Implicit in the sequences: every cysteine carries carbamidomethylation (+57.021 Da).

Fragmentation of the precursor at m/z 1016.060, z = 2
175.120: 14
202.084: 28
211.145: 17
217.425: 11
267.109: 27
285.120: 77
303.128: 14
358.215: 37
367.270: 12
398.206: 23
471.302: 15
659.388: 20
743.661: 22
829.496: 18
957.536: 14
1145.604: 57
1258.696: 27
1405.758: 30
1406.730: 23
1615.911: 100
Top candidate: NSTLPIFIMGQGLGATIAAR
How sure: 99%
Elemental formula: C90H151N25O26S; Matched intensity: 81%; Backbone bonds with an ion: 10 of 19; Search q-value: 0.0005; Source protein: Lysophospholipase, putative (BN1205_033790, B9QG70); Protein positions: 193-212; Measured neutral mass: 2030.105 Da; Order taken from the database: N1-S2, P5-I6, M9-G10, G12-L13, G14-A19
Peak labels:
175.120: 14 <y1>
202.084: 28 <b2>
211.145: 17 <internal LP>
217.425: 11 <?>
267.109: 27 <?>
285.120: 77 <b3-H2O>
303.128: 14 <b3>
358.215: 37 <internal PIF>
367.270: 12 <?>
398.206: 23 <b4-H2O>
471.302: 15 <?>
659.388: 20 <y7>
743.661: 22 <?>
829.496: 18 <y9>
957.536: 14 <y10>
1145.604: 57 <y12>
1258.696: 27 <y13>
1405.758: 30 <y14>
1406.730: 23 <?>
1615.911: 100 <y16>

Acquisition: The biological source of the sample is Toxoplasma gondii RH. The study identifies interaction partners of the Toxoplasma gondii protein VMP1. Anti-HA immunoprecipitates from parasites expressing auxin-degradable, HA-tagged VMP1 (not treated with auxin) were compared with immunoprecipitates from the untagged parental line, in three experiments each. Conditions of this sample: strain: RH TIR1; material: tachyzoites grown in human foreskin fibroblasts; genotype: VMP1 auxin-inducible degron, HA-tagged; treatment: no auxin (IAA); time: 48 h post-infection; extract: anti-HA immunoprecipitate. Proteins were proteolysed with trypsin. Run on Q Exactive HF, fragmented with HCD.